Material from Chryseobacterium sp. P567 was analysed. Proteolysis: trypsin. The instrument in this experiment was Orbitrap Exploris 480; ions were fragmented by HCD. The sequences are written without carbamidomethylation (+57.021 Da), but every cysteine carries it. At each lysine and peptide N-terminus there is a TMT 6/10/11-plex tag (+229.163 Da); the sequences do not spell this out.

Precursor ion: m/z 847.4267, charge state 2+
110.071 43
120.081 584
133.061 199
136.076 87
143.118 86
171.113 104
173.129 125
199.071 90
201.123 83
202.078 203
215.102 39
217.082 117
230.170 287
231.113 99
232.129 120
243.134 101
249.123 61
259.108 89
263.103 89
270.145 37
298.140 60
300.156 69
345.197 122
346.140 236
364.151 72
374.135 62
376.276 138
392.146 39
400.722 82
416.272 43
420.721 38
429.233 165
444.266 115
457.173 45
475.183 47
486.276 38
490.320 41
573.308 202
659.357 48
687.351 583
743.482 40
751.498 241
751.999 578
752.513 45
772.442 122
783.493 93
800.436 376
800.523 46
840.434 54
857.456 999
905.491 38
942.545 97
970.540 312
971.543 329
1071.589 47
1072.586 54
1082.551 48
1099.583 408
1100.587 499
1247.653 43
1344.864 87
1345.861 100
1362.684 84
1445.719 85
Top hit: DVENLGLEFDTVN
Posterior probability: 99%
PTMs: only the fixed ones; Chemical formula: C71[13C]4H117N16[15N]O27; Theoretical neutral mass: 1692.8409 Da; Explained intensity: 72%; Bonds covered: 10 of 12; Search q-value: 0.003; Protein match: Large ribosomal subunit protein bL9 (rplI, A0A1Z3W0V5); Protein positions: 8-20; Neutral mass: 1692.839 Da; Order taken from the database: F9-T11
Identified fragments:
120.081 → immonium F
133.061 → y1
143.118 → int(LG-CO)
171.113 → int(LG)
173.129 → int(TV-CO)
199.071 → int(DT-H2O)
201.123 → int(TV)
215.102 → y2-NH3
217.082 → int(DT)
230.170 → tag ion
232.129 → y2
243.134 → int(LE)
263.103 → int(FD)
300.156 → int(GLE)
345.197 → b1
346.140 → int(FDT-H2O)
364.151 → int(FDT)
374.135 → int(EFD-H2O)
392.146 → int(EFD)
416.272 → a2
444.266 → b2
573.308 → b3
659.357 → a4
687.351 → b4
772.442 → a5
800.436 → b5
840.434 → b6-NH3
857.456 → b6
942.545 → a7
970.540 → b7
971.543 → b7 13C
1071.589 → a8
1072.586 → a8 13C
1082.551 → b8-NH3
1099.583 → b8
1100.587 → b8 13C